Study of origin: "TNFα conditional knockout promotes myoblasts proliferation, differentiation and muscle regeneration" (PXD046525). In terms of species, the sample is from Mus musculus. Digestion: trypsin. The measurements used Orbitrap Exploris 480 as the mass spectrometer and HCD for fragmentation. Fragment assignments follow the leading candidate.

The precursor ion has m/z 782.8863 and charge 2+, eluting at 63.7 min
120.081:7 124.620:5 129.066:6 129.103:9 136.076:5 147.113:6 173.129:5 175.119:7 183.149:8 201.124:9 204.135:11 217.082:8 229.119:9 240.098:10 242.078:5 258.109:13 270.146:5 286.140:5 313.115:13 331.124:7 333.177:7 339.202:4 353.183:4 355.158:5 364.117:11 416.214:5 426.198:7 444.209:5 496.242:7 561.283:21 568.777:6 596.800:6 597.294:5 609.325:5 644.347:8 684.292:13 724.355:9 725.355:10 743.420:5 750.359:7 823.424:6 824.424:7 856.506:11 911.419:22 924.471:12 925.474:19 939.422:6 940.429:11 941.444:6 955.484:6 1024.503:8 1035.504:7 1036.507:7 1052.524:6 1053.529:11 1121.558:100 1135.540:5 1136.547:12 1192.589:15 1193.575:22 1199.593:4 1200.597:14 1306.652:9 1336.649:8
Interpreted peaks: 136.076 -> imm Y | 175.119 -> y1 | 201.124 -> a2 | 229.119 -> b2 | 286.140 -> b3 | 331.124 -> int(N(deam)GSA) | 339.202 -> int(PIQ) | 355.158 -> b4-H2O | 416.214 -> a5 | 426.198 -> b5-H2O | 444.209 -> b5 | 561.283 -> y8²⁺ | 596.800 -> y9²⁺ | 684.292 -> y4 | 911.419 -> y6 | 1024.503 -> y7 | 1121.558 -> y8 | 1192.589 -> y9 | 1336.649 -> y11
Candidate peptides:
- LN(deam)GSAPIQVC(cam)WYR (confident)
Mods: deamidation on N2 and carbamidomethylation on C10
Monoisotopic mass: 1563.7504 Da
Precursor error: +4.9 ppm
Matched intensity: 41%
Protein match: Titin (Ttn, A2ASS6)
Order not fixed by the main ion series: L1-N2, Q8-V9, C10-Y12